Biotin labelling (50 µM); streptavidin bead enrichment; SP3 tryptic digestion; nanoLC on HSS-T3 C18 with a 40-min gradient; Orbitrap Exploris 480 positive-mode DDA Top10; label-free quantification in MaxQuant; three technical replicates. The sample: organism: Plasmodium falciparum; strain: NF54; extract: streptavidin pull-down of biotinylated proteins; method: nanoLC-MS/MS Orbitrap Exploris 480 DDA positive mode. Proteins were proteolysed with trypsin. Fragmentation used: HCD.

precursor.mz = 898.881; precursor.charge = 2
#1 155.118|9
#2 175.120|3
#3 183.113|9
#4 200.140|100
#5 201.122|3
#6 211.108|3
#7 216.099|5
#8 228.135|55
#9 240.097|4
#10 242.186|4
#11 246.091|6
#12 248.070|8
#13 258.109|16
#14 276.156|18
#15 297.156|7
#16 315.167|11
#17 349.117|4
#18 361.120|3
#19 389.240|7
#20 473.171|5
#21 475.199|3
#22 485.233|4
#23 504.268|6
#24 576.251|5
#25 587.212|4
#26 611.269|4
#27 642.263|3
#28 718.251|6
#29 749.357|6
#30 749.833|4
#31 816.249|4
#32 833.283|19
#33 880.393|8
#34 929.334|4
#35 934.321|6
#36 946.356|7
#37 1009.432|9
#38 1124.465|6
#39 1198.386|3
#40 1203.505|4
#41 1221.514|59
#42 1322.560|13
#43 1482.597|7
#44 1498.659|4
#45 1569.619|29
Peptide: NISC[Carbamidomethyl]TPDEMNMDIKE
Assignment confidence: very high
Elemental formula: C71H117N19O29S3
Monoisotopic mass: 1795.7427 Da
Intensity explained: 81%
Bond coverage: 11 of 14
Measured neutral mass: 1795.747 Da
Peak identities: 276.16 is y2 | 389.24 is y3 | 504.27 is y4 | 749.36 is y6 | 880.39 is y7 | 1009.43 is y8 | 1124.47 is y9 | 1221.51 is y10 | 611.27 is y10 2+ | 1322.56 is y11 | 1482.60 is y12 | 1569.62 is y13 | 228.14 is b2 | 315.17 is b3 | 475.20 is b4 | 576.25 is b5 | 1203.51 is y10-H2O | 211.11 is b2-NH3 | 297.16 is b3-H2O | 200.14 is a2 | 183.11 is IS-H2O internal | 201.12 is IS internal | 242.19 is IK internal | 246.09 is MN internal | 248.07 is SC[Carbamidomethyl] internal | 349.12 is SC[Carbamidomethyl]T internal | 361.12 is NMD internal | 473.17 is PDEM internal | 587.21 is PDEMN internal | 718.25 is PDEMNM internal